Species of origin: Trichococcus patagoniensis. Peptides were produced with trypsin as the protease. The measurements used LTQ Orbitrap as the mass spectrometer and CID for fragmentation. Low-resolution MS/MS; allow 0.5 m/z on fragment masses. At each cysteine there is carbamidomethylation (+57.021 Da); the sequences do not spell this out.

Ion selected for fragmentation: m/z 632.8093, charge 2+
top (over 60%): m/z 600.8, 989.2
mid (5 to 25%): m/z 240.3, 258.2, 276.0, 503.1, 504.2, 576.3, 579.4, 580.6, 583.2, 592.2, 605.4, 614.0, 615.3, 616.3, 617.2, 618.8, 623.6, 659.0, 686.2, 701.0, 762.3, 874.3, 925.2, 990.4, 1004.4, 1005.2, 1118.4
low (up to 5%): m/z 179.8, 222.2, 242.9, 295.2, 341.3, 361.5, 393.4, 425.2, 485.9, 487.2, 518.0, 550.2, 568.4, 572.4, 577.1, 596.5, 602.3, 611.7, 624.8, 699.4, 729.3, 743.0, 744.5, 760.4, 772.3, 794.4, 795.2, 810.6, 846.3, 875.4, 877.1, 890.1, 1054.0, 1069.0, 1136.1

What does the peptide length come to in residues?
A total of 10 residues.

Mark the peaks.
mz,ion
276.0,y2
487.2,y4-NH3
504.2,y4
576.3,y9++
616.3,y5-NH3
623.6,p-H2O++
762.3,y6
846.3,a7
874.3,b7
875.4,b7 isotope
989.2,b8
990.4,b8 isotope
1004.4,y8
1005.2,y8 isotope
1118.4,b9

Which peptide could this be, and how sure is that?
IM[Oxidation]NKEEIDEK [0.99]

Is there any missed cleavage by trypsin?
Total missed: 1 (after K4).

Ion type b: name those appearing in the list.
b7, b8 and b9.